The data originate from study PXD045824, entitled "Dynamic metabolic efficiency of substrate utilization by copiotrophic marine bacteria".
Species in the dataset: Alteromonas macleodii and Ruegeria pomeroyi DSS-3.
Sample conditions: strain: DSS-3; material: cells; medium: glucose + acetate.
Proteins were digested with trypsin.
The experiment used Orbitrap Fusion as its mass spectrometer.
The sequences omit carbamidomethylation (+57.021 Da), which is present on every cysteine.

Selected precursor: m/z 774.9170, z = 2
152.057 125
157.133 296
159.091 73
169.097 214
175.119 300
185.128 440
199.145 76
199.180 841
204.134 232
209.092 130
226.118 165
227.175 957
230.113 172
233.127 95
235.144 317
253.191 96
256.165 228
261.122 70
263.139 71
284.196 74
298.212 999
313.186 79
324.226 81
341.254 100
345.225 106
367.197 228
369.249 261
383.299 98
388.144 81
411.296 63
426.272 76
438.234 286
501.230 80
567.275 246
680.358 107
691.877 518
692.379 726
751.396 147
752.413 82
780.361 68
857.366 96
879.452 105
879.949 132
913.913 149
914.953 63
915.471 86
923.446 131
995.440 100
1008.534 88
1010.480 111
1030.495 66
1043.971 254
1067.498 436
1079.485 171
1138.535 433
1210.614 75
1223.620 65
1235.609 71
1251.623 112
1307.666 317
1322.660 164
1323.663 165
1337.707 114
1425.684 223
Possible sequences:
#1 LIALAGSGDAIEAYGK (99%)
PTMs: none; Molecular formula: C69H113N17O23; Calculated monoisotopic mass: 1547.8195 Da; Precursor error: -0.0 ppm; Explained intensity: 54%; Backbone bonds with an ion: 12 of 15; Species: Ruegeria pomeroyi
Peak labels: int. IA-CO (157.133) | int. IA (185.128) | a2 (199.180) | y2 (204.134) | b2 (227.175) | int. ALA (256.165) | b3 (298.212) | int. ALAG (313.186) | y3 (367.197) | int. IALA (369.249) | a4 (383.299) | b4 (411.296) | y4 (438.234) | y5 (567.275) | y6 (680.358) | y7 (751.396) | y9 (923.446) | y10 (1010.480) | y11 (1067.498) | y12 (1138.535) | y13 (1251.623) | y14 (1322.660) | y14 M+1 (1323.663)